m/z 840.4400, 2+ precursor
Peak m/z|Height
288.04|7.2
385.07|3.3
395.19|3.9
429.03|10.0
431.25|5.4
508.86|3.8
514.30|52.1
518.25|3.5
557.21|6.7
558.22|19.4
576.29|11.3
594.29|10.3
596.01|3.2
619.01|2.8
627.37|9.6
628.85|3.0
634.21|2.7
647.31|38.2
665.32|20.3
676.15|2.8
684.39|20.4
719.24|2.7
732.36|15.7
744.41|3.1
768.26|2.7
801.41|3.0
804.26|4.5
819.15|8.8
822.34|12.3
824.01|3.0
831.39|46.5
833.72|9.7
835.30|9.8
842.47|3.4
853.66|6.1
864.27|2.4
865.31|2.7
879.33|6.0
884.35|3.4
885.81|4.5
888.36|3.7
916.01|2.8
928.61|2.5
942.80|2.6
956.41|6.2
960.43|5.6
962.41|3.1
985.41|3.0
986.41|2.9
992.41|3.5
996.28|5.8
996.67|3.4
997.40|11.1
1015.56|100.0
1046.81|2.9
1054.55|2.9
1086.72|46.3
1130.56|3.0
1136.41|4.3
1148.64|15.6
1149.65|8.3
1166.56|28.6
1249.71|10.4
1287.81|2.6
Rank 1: ESLTYAPSFGLPELR 99%
Mods: none
Monoisotopic mass: 1678.8566 Da
Explained intensity: 59%
Bonds covered: 7 of 14
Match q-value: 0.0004
From protein: Aminotransferase class I and II (dsmv_0378, S7V2T7)
Taxon: Desulfococcus multivorans
Residues whose order the peaks leave open: E1-S2, L3-T4, P7-F9, P12-R15
Fragment annotation:
- y9, 1015.56
- y4, 514.30
- y10, 1086.72
- b6-H2O, 647.31
- b11, 1166.56
- y6, 684.39
- b6, 665.32
- y13++, 732.36
- b11-H2O, 1148.64
- b5-H2O, 576.29
- y11, 1249.71
- b5, 594.29
- y5, 627.37
- b11-H2O isotope, 1149.65
- b4, 431.25
- b7-H2O, 744.41

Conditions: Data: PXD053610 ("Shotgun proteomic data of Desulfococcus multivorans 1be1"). Sample species: Desulfococcus multivorans DSM 2059. Sample conditions: strain: 1be1 (DSM 2059); material: cells; extract: whole-cell lysate, tryptic digest (soluble proteins, shotgun). Proteolytic enzyme: trypsin. Mass spectrometer: Bruker Daltonics amaZon series. Fragment masses are of low resolution, good to about 0.5 m/z.